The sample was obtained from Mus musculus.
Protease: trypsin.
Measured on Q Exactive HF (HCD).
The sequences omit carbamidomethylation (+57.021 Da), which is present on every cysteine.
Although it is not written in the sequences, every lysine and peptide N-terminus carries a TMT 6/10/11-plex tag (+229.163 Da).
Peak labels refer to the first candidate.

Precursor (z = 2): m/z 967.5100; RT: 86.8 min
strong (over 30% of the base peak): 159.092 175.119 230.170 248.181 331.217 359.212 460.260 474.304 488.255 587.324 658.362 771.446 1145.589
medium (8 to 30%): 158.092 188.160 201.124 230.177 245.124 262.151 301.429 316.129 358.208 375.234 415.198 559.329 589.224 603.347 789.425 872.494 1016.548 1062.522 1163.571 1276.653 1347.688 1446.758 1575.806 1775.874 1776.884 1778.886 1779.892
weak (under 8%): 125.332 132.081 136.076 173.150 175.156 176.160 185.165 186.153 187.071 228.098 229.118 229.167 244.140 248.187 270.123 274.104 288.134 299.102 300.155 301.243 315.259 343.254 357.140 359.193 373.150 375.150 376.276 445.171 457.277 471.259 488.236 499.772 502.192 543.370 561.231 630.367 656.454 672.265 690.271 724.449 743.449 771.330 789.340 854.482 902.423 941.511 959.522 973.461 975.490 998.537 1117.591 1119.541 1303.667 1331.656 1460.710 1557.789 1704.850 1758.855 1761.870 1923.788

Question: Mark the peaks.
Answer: 158.09 [y1-NH3], 159.09 [W immonium], 175.12 [y1], 187.07 [int(GE)], 201.12 [int(LS)], 229.12 [int(EV)], 230.17 [tag ion], 244.14 [y2-H2O], 245.12 [y2-NH3], 262.15 [y2], 274.10 [int(SGE)], 288.13 [int(EW-CO)], 300.16 [int(EVA)], 316.13 [int(EW)], 331.22 [a1], 358.21 [y3-NH3], 359.19 [int(LTSG)], 359.21 [b1], 373.15 [int(GEW)], 375.15 [int(TSGE)], 375.23 [y3], 415.20 [int(WEV)], 445.17 [int(EWE)], 457.28 [y4-NH3], 460.26 [a2], 474.30 [y4], 488.26 [b2], 502.19 [int(GEWE)], 559.33 [a3], 587.32 [b3], 603.35 [y5], 630.37 [a4], 658.36 [b4], 743.45 [a5], 771.45 [b5], 789.43 [y6], 854.48 [b6-H2O], 872.49 [b6], 941.51 [b7-H2O], 959.52 [b7], 975.49 [y8], 998.54 [b8-H2O], 1016.55 [b8], 1062.52 [y9], 1117.59 [a9], 1145.59 [b9], 1163.57 [y10], 1276.65 [y11], 1347.69 [y12], 1446.76 [y13], 1460.71 [b11], 1557.79 [y14-H2O], 1575.81 [y14]

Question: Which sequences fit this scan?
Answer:
1. EEVALTSGEWEVLSR [almost certain, 99%]

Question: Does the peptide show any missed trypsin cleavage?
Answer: No, none.

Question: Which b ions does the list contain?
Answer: b1, b2, b3, b4, b5, b6, b7, b8, b9 and b11.